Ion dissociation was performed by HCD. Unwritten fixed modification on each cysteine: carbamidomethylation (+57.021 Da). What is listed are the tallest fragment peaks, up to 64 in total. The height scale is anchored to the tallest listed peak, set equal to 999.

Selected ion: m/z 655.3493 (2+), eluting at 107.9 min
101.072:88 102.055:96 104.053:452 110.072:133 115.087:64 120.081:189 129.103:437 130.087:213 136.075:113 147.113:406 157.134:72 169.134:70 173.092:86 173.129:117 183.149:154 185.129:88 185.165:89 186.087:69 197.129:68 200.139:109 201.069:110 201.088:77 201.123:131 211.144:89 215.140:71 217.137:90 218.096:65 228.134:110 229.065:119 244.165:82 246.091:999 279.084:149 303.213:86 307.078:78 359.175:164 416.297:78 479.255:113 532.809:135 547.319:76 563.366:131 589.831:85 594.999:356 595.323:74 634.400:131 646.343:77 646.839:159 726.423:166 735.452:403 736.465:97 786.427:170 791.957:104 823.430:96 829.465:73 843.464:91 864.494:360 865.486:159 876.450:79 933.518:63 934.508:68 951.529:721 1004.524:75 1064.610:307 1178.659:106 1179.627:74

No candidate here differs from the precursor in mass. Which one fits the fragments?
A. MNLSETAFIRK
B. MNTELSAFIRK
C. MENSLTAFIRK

Option: A; peptide: MNLSETAFIRK. Matching the b and y ions to the spectrum gives 14 for A, 10 for B and 8 for C.

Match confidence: firm, 99%
Marked peaks:
* 246.09 = b2
* 951.53 = y8
* 104.05 = imm. M
* 129.10 = y1-H2O
* 147.11 = y1
* 735.45 = y6
* 864.49 = y7
* 1064.61 = y9
* 130.09 = y1-NH3
* 120.08 = imm. F
* 359.18 = b3
* 646.84 = precursor-NH3(2+)
* 532.81 = y9(2+)
* 634.40 = y5
* 201.12 = internal-LS
* 563.37 = y4
* 229.07 = b2-NH3
* 173.13 = internal-LS-CO
* 228.13 = internal-NL
* 200.14 = internal-NL-CO
* 1178.66 = y10
* 102.06 = imm. E
* 173.09 = internal-TA
* 303.21 = y2
* 589.83 = y10(2+)
* 416.30 = y3
* 646.34 = precursor-H2O(2+)
* 934.51 = y8-NH3
* 218.10 = a2
* 933.52 = y8-H2O